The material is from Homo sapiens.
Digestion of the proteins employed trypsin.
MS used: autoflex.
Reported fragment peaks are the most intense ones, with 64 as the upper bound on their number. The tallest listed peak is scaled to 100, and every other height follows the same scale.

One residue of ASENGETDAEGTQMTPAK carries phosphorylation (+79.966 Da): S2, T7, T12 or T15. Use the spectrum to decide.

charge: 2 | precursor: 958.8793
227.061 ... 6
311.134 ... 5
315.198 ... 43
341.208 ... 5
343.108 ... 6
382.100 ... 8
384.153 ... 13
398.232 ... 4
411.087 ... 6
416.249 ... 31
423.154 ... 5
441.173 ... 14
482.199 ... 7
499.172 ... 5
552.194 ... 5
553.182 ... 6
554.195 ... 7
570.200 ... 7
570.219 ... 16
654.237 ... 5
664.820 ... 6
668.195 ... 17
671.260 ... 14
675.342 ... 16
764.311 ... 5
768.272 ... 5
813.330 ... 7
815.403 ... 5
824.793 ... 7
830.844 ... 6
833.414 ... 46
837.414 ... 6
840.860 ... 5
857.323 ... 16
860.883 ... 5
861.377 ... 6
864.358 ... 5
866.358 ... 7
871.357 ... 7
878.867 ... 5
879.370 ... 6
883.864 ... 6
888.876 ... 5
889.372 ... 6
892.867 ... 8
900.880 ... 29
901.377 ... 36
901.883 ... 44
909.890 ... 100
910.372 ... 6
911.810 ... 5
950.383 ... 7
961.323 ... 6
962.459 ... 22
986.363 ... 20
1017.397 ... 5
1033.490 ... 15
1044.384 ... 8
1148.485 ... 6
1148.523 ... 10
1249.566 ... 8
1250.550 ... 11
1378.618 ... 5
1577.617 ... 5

The site of modification is S2; the peptide is AS[Phospho]ENGETDAEGTQMTPAK. The signal assigned to b6+ at 668.195, y12+ at 1249.566 and y13+ at 1378.618 is compatible with S2 and not with T7. S2 fits b6+ at 668.195, y8+ at 833.414 and y9+ at 962.459; the alternative, T12, fails to. Compatible with y4+ at 416.249, y8+ at 833.414 and y9+ at 962.459: S2. Not compatible: T15.

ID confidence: confident, 99%
Fragment assignments: y3+ = 315.198, b4-H3PO4+ = 384.153, internal S[Phospho]EN = 411.087, y4+ = 416.249, b5-H3PO4+ = 441.173, b6-H3PO4+ = 570.219, b6+ = 668.195, b7-H3PO4+ = 671.260, y6+ = 675.342, y8-H2O+ = 815.403, y16-H2O++ = 830.844, y8+ = 833.414, b9-H3PO4+ = 857.323, parent-H3PO4++ = 909.890, parent-NH3++ = 950.383, y9+ = 962.459, b10-H3PO4+ = 986.363, y10+ = 1033.490, y11+ = 1148.523, y12+ = 1249.566, y13+ = 1378.618